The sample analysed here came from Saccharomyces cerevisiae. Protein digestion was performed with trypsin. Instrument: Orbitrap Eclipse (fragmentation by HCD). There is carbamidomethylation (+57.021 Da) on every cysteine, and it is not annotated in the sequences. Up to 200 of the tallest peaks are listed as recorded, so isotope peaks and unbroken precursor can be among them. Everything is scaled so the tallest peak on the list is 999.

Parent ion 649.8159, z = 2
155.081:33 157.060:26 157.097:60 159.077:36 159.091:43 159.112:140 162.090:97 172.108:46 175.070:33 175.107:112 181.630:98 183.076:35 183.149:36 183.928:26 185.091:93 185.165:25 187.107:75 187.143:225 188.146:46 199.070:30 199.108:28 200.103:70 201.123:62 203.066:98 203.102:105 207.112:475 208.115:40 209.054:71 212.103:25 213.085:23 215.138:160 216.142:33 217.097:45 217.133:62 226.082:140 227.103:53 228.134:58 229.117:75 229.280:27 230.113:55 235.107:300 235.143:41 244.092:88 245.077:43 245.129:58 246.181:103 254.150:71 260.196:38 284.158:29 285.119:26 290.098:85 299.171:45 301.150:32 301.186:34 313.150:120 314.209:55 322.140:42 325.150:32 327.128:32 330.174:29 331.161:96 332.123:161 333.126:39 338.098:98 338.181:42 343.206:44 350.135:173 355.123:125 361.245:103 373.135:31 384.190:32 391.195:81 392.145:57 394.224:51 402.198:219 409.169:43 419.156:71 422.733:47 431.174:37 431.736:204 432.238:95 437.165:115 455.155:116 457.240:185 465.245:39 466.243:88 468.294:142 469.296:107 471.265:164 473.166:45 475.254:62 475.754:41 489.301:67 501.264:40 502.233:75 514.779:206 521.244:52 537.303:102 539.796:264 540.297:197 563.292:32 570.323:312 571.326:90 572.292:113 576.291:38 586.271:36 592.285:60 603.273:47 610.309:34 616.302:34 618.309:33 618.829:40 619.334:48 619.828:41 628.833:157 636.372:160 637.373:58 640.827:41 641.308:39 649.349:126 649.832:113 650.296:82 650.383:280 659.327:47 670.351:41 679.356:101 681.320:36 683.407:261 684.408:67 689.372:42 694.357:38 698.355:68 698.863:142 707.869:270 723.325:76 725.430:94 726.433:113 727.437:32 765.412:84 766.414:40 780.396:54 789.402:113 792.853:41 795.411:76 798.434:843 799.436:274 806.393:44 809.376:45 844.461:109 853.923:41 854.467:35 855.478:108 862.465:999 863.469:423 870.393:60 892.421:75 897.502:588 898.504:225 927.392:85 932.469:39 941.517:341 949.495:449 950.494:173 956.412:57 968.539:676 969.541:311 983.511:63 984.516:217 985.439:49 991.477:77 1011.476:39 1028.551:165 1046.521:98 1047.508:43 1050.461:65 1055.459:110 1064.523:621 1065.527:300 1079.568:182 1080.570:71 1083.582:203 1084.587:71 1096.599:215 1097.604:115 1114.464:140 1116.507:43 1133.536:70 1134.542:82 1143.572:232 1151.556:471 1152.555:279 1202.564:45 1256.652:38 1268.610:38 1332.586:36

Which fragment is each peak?
260.20 y2, 361.25 y3, 489.30 y4, 636.37 y5, 765.41 y6, 862.47 y7, 431.74 y7++, 949.50 y8, 475.25 y8++, 1064.52 y9, 1151.56 y10, 235.11 b2, 350.14 b3, 437.17 b4, 844.46 y7-H2O, 422.73 y7-H2O++, 932.47 y8-NH3, 466.24 y8-H2O++, 1046.52 y9-H2O, 1133.54 y10-H2O, 217.10 b2-H2O, 332.12 b3-H2O, 419.16 b4-H2O, 207.11 a2, 322.14 a3, 409.17 a4, 641.31 precursor-NH3++, 290.10 internal-SDS, 603.27 internal-PEFQT, 208.12 a2 isotope, 333.13 b3-H2O isotope, 432.24 y7++ isotope, 475.75 y8++ isotope, 637.37 y5 isotope, 766.41 y6 isotope, 863.47 y7 isotope, 950.49 y8 isotope, 1065.53 y9 isotope, 1134.54 y10-H2O isotope, 1152.56 y10 isotope

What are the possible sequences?
FSDSPEFQTLK
Confidence: 0.99
Likely co-fragmented peptide: ENEYGTLDSPGHLYQVK (3+), giving 244.09 b2, 246.18 y2, 373.14 b3, 537.30 y4, 650.38 y5, 941.52 y8, 1028.55 y9, 1143.57 y10, 1256.65 y11